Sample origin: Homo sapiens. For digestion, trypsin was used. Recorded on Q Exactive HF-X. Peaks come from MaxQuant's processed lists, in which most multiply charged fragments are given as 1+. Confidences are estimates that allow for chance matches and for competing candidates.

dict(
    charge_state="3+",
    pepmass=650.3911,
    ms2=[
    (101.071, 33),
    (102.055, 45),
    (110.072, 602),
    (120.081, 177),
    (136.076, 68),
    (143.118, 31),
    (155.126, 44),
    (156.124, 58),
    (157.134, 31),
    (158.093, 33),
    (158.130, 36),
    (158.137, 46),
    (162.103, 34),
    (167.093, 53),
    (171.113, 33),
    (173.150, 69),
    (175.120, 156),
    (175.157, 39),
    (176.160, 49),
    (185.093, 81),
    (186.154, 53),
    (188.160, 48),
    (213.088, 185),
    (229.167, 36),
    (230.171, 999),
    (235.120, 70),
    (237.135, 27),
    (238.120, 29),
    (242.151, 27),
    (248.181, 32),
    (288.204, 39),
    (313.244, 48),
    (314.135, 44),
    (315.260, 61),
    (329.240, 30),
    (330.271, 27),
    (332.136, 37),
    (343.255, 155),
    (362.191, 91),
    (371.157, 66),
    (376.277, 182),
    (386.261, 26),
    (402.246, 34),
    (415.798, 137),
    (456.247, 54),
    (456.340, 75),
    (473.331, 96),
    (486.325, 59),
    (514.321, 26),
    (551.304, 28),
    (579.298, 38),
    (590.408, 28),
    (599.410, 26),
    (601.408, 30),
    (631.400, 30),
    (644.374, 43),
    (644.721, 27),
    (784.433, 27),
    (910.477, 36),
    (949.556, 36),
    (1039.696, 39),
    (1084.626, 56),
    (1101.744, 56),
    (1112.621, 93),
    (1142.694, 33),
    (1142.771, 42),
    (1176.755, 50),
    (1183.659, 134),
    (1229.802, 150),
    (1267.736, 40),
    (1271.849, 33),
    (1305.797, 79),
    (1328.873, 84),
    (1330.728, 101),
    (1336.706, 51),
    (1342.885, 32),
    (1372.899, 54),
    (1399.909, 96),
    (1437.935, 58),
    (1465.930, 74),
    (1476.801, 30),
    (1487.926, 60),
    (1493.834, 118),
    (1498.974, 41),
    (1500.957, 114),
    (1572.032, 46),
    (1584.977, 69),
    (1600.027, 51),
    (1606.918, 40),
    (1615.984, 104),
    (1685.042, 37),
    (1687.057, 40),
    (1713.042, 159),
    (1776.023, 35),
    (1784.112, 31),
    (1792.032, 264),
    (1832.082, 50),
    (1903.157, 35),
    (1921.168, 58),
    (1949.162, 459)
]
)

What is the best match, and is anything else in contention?
1. [+229.1629]-LLPEK[+229.1629]HEIENLR (99%)

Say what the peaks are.
230.171  tag ion
110.072  imm H
1949.162  precursor
175.120  y1
343.255  b1
1493.834  y10
1305.797  b7
456.340  b2
315.260  a1
1176.755  b6
102.055  imm E
644.374  y5
1606.918  y11
1267.736  y8
288.204  y2
1039.696  b5
910.477  y7
402.246  y3
158.093  y1-NH3
1476.801  y10-NH3
644.721  precursor-NH3(3+)

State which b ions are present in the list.
b1, b2, b5, b6 and b7.

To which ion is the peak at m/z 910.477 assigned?
The peak at m/z 910.477 is y7: the last 7 residues (HEIENLR), charge 1+.